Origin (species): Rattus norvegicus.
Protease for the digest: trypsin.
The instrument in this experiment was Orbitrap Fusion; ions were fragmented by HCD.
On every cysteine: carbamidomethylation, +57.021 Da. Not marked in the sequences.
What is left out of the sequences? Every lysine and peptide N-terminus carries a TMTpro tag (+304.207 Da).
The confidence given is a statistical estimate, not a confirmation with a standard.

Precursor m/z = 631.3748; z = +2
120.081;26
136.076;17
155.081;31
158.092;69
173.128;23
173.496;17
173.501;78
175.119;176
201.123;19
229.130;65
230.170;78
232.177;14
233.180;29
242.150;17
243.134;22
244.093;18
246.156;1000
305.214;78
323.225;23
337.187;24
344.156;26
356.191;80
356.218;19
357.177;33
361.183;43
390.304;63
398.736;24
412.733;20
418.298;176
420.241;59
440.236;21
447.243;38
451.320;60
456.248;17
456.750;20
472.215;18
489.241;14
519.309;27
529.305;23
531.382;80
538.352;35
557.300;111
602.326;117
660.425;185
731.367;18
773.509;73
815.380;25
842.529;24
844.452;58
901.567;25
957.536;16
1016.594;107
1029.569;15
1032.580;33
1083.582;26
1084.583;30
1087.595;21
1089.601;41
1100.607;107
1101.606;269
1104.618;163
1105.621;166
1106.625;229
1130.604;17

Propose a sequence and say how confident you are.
{"LLELQDAR": "almost certain"}

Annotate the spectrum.
158.092 y1-NH3
175.119 y1
229.130 y2-NH3
242.150 internal-LQ
243.134 internal-LE
244.093 internal-QD
246.156 y2
305.214 intact tag
344.156 y3-NH3
356.218 internal-LEL
357.177 internal-LQD
361.183 y3
390.304 a1
418.298 b1
472.215 y4-NH3
489.241 y4
531.382 b2
602.326 y5
660.425 b3
731.367 y6
773.509 b4
844.452 y7
901.567 b5
1016.594 b6

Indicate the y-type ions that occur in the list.
y1, y2, y3, y4, y5, y6 and y7.